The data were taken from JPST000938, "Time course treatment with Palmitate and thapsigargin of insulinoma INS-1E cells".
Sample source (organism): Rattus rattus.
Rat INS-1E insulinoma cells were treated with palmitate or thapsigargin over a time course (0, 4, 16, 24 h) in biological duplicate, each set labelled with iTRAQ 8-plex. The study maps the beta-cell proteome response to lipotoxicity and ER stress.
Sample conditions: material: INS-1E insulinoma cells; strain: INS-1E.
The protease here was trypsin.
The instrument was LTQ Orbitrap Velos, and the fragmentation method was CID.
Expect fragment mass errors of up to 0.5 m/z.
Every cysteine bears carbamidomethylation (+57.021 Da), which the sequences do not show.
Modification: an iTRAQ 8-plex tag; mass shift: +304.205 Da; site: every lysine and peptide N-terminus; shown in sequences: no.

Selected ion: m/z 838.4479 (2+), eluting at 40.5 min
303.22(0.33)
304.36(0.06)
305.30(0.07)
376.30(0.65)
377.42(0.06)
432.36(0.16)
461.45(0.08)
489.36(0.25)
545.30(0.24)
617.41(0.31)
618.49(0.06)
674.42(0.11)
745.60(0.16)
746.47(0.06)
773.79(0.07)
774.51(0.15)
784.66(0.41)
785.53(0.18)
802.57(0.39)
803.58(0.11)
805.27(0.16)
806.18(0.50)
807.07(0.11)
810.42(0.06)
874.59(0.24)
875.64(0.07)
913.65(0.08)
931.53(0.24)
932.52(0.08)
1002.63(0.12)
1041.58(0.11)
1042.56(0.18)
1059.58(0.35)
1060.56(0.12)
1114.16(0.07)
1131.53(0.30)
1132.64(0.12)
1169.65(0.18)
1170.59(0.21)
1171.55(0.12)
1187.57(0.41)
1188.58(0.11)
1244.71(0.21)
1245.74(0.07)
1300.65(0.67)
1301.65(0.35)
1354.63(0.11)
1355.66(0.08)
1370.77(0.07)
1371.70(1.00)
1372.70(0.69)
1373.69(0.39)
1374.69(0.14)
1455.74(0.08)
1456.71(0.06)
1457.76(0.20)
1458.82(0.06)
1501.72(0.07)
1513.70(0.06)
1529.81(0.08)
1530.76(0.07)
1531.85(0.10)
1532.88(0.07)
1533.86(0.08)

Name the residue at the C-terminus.
The residue is arginine (R).

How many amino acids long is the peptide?
A total of 11 residues.

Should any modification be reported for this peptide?
No modifications to list.

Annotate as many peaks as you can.
  303.22 y2 +QR
  432.36 y3 +E
  545.30 y4 +I
  674.42 y5 +E
  802.57 y6 +Q
  931.53 y7 +E
  1059.58 y8 +Q
  1187.57 y9 +Q
  1300.65 y10 +L
  376.30 b1 +A
  489.36 b2 +L
  617.41 b3 +Q
  745.60 b4 +Q
  874.59 b5 +E
  1002.63 b6 +Q
  1131.53 b7 +E
  1244.71 b8 +I
  1501.72 b10 +EQ
  1041.58 y8-H2O
  1042.56 y8-NH3
  1169.65 y9-H2O
  1170.59 y9-NH3
  461.45 a2
  377.42 b1 iso1
  618.49 b3 iso1
  746.47 b4 iso1
  803.58 y6 iso1
  875.64 b5 iso1
  932.52 y7 iso1
  1060.56 y8 iso1
  1132.64 b7 iso1
  1171.55 y9-NH3 iso1
  1188.58 y9 iso1
  1245.74 b8 iso1
  1301.65 y10 iso1

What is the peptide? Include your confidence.
1. ALQQEQEIEQR (99%)

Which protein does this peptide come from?
GATA zinc finger domain containing 2B (Gatad2b, A0A0G2JZR6, Rattus norvegicus), residues 473 to 483.

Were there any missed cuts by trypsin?
None present.

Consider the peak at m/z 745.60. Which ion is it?
Identity of m/z 745.60: b4 - the first 4 residues (ALQQ), charge 1+.